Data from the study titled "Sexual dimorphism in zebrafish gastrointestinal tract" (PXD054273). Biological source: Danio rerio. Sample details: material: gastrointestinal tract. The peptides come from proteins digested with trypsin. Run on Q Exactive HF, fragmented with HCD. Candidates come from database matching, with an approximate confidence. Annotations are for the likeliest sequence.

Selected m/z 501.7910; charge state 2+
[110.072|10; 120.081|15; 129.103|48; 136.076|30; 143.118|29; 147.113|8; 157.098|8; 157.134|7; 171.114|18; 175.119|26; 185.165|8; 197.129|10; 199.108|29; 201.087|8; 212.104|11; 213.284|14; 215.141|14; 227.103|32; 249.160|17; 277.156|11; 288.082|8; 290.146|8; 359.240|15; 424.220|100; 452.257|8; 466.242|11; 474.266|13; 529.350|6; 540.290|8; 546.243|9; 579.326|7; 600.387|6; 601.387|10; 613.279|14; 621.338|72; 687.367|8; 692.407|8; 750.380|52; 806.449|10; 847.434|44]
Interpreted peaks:
- imm Y, 136.076
- y1, 175.119
- b2, 197.129
- y8++, 452.257
- y4, 466.242
- y5, 579.326
- y6, 692.407
- y7, 806.449
Proposed peptide: VPNLIGYAR - 0.90
Modified residues: none
Molecular formula: C46H75N13O12
Monoisotopic mass: 1001.5658 Da
Share of listed intensity explained: 14%
Bonds covered: 6 of 8
Protein: CDP-diacylglycerol--inositol 3-phosphatidyltransferase (cdipt, Q6NYP5)
Position in protein: 10-18
Taxon: Danio rerio
Neutral mass: 1001.567 Da
Termini: one end was not made by the enzyme
Residues whose order the peaks leave open: G6-A8